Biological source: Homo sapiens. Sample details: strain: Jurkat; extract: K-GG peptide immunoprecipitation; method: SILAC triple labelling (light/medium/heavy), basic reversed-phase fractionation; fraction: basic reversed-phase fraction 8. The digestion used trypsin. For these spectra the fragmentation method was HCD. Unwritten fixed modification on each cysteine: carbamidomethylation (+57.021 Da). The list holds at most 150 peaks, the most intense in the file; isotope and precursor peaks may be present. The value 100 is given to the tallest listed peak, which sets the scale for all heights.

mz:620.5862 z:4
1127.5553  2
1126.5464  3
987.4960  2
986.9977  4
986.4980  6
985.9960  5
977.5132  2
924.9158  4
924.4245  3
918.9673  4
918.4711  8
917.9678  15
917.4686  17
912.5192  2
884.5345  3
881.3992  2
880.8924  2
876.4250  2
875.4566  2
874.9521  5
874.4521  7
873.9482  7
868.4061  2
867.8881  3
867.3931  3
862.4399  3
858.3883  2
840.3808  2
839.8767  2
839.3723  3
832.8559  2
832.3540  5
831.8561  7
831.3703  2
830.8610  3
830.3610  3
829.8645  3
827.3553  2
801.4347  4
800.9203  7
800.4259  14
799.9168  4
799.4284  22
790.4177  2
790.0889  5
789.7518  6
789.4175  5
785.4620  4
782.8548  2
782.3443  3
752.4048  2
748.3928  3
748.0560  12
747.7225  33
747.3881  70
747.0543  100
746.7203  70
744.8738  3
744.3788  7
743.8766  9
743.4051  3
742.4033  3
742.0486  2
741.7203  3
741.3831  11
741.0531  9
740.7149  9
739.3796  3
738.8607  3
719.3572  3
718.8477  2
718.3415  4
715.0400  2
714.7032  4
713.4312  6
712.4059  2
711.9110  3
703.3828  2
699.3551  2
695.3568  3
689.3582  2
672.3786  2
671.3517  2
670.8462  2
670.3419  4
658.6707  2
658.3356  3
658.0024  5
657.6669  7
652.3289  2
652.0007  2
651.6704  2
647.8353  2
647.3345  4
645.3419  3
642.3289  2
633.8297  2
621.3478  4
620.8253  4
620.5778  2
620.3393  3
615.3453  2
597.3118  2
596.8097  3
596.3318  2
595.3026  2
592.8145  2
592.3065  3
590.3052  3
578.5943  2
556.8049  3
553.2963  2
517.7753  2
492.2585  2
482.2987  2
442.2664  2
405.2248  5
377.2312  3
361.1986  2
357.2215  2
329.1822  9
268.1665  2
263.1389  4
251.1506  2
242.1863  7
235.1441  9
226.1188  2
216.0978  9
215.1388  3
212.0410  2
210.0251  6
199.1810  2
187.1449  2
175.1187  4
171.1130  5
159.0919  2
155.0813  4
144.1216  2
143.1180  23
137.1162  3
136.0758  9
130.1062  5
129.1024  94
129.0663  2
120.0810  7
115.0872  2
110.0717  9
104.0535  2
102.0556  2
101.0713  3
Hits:
1) IKPGLHSFIFGRPFYTSVQER, 0.99
Calculated mass: 2478.3172 Da
Precursor error: -0.6 ppm
Intensity explained: 49%
Bond coverage: 10 of 20
Species: Homo sapiens
Neutral mass: 2478.316 Da
Peak assignments: [(101.0713, "imm. Q"), (102.0556, "imm. E"), (110.0717, "imm. H"), (120.0810, "imm. F"), (136.0758, "imm. Y"), (175.1187, "y1"), (242.1863, "b2"), (268.1665, "PGL internal"), (361.1986, "FGR internal"), (405.2248, "PGLH internal"), (492.2585, "PGLHS internal"), (657.6669, "y16^3"), (658.0024, "y16^3 13C"), (658.3356, "y16^3 13C2"), (658.6707, "y16^3 13C3"), (670.3419, "y11^2"), (670.8462, "y11^2 13C"), (671.3517, "y11^2 13C2"), (695.3568, "y17^3"), (743.8766, "y12^2"), (744.3788, "y12^2 13C"), (744.8738, "y12^2 13C2"), (746.7203, "y19^3"), (747.0543, "y19^3 13C"), (747.3881, "y19^3 13C2"), (747.7225, "y19^3 13C3"), (789.4175, "y20^3"), (789.7518, "y20^3 13C"), (790.0889, "y20^3 13C2"), (790.4177, "y20^3 13C3"), (873.9482, "y14^2"), (874.4521, "y14^2 13C"), (874.9521, "y14^2 13C2"), (875.4566, "y14^2 13C3"), (917.4686, "y15^2"), (917.9678, "y15^2 13C"), (918.4711, "y15^2 13C2"), (918.9673, "y15^2 13C3"), (985.9960, "y16^2"), (986.4980, "y16^2 13C"), (986.9977, "y16^2 13C2"), (987.4960, "y16^2 13C3"), (1126.5464, "y9"), (1127.5553, "y9 13C")]